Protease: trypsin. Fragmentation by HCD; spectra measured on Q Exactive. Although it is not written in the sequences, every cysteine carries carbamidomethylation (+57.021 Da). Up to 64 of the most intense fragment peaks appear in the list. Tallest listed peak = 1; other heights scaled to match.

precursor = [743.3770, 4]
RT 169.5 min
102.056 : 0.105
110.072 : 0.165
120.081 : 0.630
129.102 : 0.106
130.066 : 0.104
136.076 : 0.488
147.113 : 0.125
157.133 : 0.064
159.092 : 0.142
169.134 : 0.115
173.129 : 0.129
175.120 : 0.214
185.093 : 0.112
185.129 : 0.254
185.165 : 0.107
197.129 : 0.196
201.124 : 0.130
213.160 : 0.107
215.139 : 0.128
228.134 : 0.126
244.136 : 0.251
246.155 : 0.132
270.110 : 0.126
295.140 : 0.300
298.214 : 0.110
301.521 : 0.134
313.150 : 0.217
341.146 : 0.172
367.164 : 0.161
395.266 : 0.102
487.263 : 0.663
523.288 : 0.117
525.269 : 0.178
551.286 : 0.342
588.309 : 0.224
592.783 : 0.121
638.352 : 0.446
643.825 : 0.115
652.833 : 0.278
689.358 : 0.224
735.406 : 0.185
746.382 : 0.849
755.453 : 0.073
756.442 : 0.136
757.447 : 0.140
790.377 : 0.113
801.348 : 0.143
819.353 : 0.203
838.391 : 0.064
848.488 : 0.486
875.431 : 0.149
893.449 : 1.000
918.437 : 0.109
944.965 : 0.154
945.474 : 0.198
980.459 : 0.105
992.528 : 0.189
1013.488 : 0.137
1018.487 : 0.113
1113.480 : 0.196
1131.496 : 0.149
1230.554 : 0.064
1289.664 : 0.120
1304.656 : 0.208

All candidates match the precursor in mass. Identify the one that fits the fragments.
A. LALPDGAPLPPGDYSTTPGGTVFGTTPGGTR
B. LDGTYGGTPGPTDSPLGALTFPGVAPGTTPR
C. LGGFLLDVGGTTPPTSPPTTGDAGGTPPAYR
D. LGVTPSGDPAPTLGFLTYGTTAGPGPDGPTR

A, which is LALPDGAPLPPGDYSTTPGGTVFGTTPGGTR. Matched b and y ions stand at 17 for A, 1 for B, 2 for C and 1 for D.

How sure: very high, 99%
Ions assigned:
y1	175.120
y5	487.263
y5++	244.136
y6	588.309
y7	689.358
y8	746.382
y9	893.449
y10	992.528
y14	1304.656
y14++	652.833
y21++	1013.488
b2	185.129
b3	298.214
b4	395.266
b7	638.352
b8	735.406
b9	848.488
y9-H2O	875.431
y14-H2O++	643.825
a2	157.133
TV-CO internal	173.129
TV internal	201.124
PDG internal	270.110
TPGG internal	313.150
PDGA internal	341.146
PPGD internal	367.164
PDGAPL internal	551.286
Imm-F	120.081
Imm-Y	136.076